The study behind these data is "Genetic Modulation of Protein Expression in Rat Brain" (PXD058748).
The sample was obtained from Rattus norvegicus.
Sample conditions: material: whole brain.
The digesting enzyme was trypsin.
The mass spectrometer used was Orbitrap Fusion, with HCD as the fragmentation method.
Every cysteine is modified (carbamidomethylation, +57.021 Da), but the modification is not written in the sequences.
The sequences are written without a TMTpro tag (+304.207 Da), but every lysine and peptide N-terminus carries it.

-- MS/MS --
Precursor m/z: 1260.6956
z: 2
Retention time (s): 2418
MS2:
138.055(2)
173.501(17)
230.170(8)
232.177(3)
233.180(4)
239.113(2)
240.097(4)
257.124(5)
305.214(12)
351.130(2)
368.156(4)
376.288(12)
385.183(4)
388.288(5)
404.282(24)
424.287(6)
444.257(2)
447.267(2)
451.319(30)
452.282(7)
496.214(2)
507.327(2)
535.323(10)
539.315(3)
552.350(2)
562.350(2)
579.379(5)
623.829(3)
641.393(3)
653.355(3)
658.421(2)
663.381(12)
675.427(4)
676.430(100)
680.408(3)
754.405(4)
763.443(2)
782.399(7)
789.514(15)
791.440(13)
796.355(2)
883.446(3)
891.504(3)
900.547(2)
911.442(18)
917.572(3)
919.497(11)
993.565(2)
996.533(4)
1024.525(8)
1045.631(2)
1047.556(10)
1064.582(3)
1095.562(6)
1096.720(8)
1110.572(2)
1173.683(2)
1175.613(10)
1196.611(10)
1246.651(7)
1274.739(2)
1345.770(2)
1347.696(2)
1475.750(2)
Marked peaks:
y1 +K: 451.32
y2 +Q: 579.38
y3 +P: 676.43
y4 +L: 789.51
y5 +Q: 917.57
y6 +Q: 1045.63
y7 +Q: 1173.68
y8 +T: 1274.74
y9 +A: 1345.77
b1 +V: 404.28
b2 +M: 535.32
b3 +Q: 663.38
b4 +Q: 791.44
b5 +Q: 919.50
b6 +Q: 1047.56
b7 +Q: 1175.61
b8 +A: 1246.65
b9 +T: 1347.70
b10 +Q: 1475.75
y2-NH3: 562.35
y3-H2O: 658.42
y5-NH3: 900.55
a1: 376.29
a2: 507.33
a4: 763.44
a5: 891.50
QQ internal: 257.12
QQQ internal: 385.18
tag ion: 305.21
Sequence: VMQQQQQATQQQLPQK
Match probability: 99%
Mods: only the fixed ones | Calculated monoisotopic mass: 2519.3775 Da | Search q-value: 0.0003 | Source protein: Splicing factor 3A subunit 1 (Sf3a1, D3ZQM0) | Location: 116-131 | Order taken from the database: none